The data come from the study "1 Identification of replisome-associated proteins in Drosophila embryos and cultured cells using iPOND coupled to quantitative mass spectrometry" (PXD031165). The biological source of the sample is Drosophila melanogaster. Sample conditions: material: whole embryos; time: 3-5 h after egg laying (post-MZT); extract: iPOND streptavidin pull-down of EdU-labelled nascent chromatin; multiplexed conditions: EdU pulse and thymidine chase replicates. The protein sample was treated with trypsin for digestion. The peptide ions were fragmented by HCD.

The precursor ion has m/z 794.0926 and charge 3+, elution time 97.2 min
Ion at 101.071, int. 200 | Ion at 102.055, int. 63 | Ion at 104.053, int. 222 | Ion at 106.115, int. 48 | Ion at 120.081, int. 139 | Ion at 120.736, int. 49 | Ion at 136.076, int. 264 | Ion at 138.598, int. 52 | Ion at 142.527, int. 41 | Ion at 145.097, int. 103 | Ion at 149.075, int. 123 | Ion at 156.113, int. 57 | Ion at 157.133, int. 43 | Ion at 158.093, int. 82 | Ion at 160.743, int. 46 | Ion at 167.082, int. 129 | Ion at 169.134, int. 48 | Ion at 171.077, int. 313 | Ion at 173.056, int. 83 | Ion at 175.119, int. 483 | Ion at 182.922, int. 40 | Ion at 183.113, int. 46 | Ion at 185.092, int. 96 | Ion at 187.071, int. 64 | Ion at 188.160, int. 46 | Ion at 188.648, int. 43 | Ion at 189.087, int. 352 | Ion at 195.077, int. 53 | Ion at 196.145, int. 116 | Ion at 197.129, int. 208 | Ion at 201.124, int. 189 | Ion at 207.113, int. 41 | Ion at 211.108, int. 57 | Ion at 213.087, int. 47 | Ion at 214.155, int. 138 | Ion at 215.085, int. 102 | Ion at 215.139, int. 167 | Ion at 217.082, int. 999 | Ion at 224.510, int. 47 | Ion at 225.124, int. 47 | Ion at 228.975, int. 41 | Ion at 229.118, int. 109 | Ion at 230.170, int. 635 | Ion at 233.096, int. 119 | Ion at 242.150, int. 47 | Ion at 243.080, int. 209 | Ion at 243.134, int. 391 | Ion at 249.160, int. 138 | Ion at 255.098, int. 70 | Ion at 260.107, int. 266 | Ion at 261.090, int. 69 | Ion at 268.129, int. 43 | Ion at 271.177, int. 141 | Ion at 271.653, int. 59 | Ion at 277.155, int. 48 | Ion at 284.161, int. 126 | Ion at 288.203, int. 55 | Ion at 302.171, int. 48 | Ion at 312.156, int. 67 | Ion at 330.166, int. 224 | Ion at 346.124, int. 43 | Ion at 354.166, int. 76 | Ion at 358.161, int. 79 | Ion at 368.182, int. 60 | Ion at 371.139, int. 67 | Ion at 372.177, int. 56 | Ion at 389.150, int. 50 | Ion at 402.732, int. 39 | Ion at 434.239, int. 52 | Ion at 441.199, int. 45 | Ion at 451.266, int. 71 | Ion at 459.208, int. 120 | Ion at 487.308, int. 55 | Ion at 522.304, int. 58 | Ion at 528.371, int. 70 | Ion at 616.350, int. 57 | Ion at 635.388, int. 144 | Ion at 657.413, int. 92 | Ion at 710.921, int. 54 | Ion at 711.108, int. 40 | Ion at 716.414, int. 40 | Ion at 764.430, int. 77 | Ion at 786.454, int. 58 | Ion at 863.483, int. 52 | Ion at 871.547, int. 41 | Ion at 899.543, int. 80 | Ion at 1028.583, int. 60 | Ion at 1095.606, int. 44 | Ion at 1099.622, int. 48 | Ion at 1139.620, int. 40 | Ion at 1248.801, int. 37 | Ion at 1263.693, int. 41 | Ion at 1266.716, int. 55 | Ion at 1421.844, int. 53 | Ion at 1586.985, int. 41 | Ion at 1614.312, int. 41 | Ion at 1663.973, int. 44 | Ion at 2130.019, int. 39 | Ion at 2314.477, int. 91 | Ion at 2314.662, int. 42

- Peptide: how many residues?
  18 residues.

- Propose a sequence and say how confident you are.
  TDLEMQIEGLK(+229.16)EELAYLR (99%)

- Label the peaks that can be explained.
  175.119: y1 +R, 288.203: y2 +L, 451.266: y3 +Y, 522.304: y4 +A, 635.388: y5 +L, 764.430: y6 +E, 710.921: y10^2, 217.082: b2 +TD, 330.166: b3 +L, 459.208: b4 +E, 158.093: y1-17, 271.177: y2-17, 434.239: y3-17, 312.156: b3-18, 441.199: b4-18, 189.087: a2, 302.171: a3, 354.166: int(EEL-18), 358.161: int(DLE), 371.139: int(EMQ-18), 372.177: int(EEL), 389.150: int(EMQ), 528.371: int(GLK(+229.16)), 616.350: int(K(+229.16)EE), 657.413: int(EGLK(+229.16)), 101.071: immonium Q, 102.055: immonium E, 104.053: immonium M, 136.076: immonium Y, 230.170: whole tag

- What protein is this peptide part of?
  Keratin, type I cytoskeletal 16 (KRT16, P08779, Homo sapiens), residues 235 to 252.

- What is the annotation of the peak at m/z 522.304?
  m/z 522.304 is due to y4, that is, the last 4 residues (AYLR), charge 1+.